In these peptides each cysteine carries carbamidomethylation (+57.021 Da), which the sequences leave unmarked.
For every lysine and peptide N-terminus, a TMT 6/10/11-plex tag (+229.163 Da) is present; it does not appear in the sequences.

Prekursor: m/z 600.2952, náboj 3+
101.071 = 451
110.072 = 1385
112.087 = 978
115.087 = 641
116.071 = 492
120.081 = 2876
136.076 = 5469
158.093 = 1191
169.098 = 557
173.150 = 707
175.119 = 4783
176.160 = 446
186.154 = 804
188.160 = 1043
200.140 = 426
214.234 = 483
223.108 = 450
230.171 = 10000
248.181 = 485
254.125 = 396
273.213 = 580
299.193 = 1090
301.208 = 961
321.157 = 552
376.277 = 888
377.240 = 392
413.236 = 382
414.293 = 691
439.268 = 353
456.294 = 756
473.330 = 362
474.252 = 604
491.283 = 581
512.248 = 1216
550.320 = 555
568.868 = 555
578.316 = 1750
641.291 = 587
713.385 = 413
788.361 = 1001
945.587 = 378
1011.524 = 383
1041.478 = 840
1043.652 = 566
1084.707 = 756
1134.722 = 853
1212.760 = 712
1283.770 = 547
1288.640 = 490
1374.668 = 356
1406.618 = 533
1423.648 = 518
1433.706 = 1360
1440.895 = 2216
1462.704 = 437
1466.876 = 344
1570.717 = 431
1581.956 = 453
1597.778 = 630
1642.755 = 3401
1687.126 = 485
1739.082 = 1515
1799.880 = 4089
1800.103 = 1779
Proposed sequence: FGGSYGGRFESSYR
Reliability: 0.99
Could also be: none
PTMs: only the fixed ones | Theoretical neutral mass: 1797.8637 Da | Mass error: +0.0 ppm | Intensity explained: 46% | Cleavages seen: 8 of 13 | Protein: DBIRD complex subunit ZNF326 (ZNF326, Q5BKZ1) | Location: 103-116 | Measured neutral mass: 1797.864 Da | Order not fixed by the main ion series: Y5-R8, S12-Y13
Peak annotations: 112.087 -> Imm-R-NH3 | 120.081 -> Imm-F | 136.076 -> Imm-Y | 158.093 -> y1-NH3 | 175.119 -> y1 | 230.171 -> tag ion | 321.157 -> y2-NH3 | 377.240 -> b1 | 491.283 -> b3 | 512.248 -> y4 | 550.320 -> a4 | 578.316 -> b4 | 641.291 -> y5 | 788.361 -> y6 | 1011.524 -> b8 | 1041.478 -> y9-NH3 | 1374.668 -> b11

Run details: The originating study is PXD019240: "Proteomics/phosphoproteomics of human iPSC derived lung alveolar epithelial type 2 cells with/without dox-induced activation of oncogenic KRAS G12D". This sample is of Homo sapiens origin. Conditions of this sample: strain: iPSC line with NKX2-1 GFP and SFTPC tdTomato reporters; material: iPSC-derived alveolar epithelial type 2 cells; genotype: doxycycline-inducible KRAS G12D in AAVS1; extract: whole proteome; tmt mix: doxycycline vs vehicle. Proteolytic enzyme: trypsin. Data were collected on Q Exactive HF-X. The software merged each recognised isotope cluster into one peak at charge 1.